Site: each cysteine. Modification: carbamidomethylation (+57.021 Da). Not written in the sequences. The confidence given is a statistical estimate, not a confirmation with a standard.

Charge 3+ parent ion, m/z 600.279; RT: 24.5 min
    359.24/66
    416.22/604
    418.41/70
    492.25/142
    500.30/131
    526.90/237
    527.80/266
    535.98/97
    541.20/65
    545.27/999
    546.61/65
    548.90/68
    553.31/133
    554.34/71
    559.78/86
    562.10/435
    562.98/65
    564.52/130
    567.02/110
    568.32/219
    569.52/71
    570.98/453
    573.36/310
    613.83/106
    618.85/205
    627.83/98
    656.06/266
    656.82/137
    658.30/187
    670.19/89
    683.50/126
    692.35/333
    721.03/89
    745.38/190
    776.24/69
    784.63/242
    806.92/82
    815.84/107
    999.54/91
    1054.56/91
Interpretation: APADTHSSSAESIEGSPR
Probability: 0.90
Calculated mass: 1797.8129 Da
Bonds covered: 6 of 17
Observed mass: 1797.815 Da
Labelled peaks:
    359.24/66 = y3
    416.22/604 = y4
    418.41/70 = ?
    492.25/142 = ?
    500.30/131 = ?
    526.90/237 = ?
    527.80/266 = b11^2
    535.98/97 = ?
    541.20/65 = ?
    545.27/999 = y5
    546.61/65 = ?
    548.90/68 = ?
    553.31/133 = ?
    554.34/71 = ?
    559.78/86 = ?
    562.10/435 = b12-18^2
    562.98/65 = ?
    564.52/130 = ?
    567.02/110 = ?
    568.32/219 = ?
    569.52/71 = ?
    570.98/453 = b12^2 or y17-18^3
    573.36/310 = ?
    613.83/106 = ?
    618.85/205 = b13-18^2
    627.83/98 = b13^2
    656.06/266 = ?
    656.82/137 = ?
    658.30/187 = y6
    670.19/89 = ?
    683.50/126 = b14-18^2
    692.35/333 = b14^2
    721.03/89 = b15^2
    745.38/190 = y7
    776.24/69 = ?
    784.63/242 = ?
    806.92/82 = y16-18^2
    815.84/107 = y16^2
    999.54/91 = ?
    1054.56/91 = b11

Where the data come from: Species listed for the study: Mus musculus and Rattus norvegicus. Experimental condition: material: brain membrane fraction; treatment: control IgG affinity purification; method: Orbitrap Elite, CID top10. Digestion of the proteins employed trypsin. These are CID spectra. Fragment tolerance: 0.5 m/z.